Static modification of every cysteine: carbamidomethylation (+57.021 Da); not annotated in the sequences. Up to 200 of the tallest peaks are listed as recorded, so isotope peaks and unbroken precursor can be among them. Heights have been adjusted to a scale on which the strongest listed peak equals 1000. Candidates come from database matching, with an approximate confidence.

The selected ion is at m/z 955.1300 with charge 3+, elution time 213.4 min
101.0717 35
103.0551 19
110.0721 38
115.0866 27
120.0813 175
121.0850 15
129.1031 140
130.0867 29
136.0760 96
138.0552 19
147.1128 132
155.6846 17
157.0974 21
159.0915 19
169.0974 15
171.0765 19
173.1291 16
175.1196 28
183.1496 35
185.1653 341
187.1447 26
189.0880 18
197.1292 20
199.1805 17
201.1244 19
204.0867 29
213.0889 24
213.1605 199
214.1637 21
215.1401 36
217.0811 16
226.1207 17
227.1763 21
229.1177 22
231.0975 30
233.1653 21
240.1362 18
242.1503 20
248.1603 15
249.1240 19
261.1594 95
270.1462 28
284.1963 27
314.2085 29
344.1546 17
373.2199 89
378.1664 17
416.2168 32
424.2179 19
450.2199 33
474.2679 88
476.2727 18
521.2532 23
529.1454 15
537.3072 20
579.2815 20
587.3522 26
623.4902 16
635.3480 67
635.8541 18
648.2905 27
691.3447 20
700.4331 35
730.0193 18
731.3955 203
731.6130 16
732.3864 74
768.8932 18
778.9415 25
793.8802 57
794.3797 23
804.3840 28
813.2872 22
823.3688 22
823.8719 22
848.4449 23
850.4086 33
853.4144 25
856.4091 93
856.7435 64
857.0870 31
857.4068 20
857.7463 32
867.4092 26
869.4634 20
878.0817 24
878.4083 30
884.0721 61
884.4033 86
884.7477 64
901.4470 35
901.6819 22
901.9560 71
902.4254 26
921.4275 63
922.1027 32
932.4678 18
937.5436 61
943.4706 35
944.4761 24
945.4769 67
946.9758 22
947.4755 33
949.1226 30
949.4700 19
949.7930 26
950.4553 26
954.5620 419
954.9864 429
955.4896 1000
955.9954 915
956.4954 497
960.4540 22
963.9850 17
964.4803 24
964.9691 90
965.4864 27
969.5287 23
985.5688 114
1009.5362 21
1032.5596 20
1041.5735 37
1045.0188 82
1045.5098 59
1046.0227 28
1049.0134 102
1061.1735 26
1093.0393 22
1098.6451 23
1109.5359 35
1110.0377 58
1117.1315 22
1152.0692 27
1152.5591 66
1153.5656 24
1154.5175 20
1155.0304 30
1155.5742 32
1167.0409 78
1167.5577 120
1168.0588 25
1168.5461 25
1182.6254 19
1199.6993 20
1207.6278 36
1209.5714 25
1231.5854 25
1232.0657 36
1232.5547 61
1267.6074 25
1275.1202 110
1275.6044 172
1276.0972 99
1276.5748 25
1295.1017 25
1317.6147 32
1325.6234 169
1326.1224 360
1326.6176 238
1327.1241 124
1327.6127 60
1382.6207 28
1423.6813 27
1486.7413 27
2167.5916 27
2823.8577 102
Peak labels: {"147.1128": "y1 +K", "450.2199": "y4 +SSE", "521.2532": "y5 +A", "731.3955": "y7 +PL", "943.4706": "y9 +PD", "1045.0188": "y18++", "1109.5359": "y19++ +E", "1167.0409": "y20++ +D", "1231.5854": "y21++ +E", "1325.6234": "y23++ +TS", "213.1605": "b2 +VL", "314.2085": "b3 +T", "960.4540": "b16++", "129.1031": "y1-H2O", "130.0867": "y1-NH3", "1209.5714": "y11-H2O", "185.1653": "a2", "949.1226": "parent-NH3+++", "110.0721": "immonium H", "120.0813": "immonium F", "136.0760": "immonium Y", "121.0850": "immonium F M+1", "214.1637": "b2 M+1", "944.4761": "y9 M+1", "1110.0377": "y19++ M+1", "1326.1224": "y23++ M+1", "1326.6176": "y23++ M+2", "1327.1241": "y23++ M+3"}
Peptide call: VLTSEDEYNLLSDRHFPDPLASSEK via the M+1 peak [85%]; or VLTSEDEYN(deam)LLSDRHFPDPLASSEK [5%]
The extra dalton could be deamidation or an isotope peak.
PTMs: none | Species: Homo sapiens | Residues whose order the peaks leave open: V1-L2, Y8-F16, P17-D18, P19-L20, S22-E24

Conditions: Sample organism: Homo sapiens. Experimental condition: material: cells; extract: HLA class I bound peptides (immunoprecipitation); fraction: SCX fraction 2. Method used for fragmentation: HCD.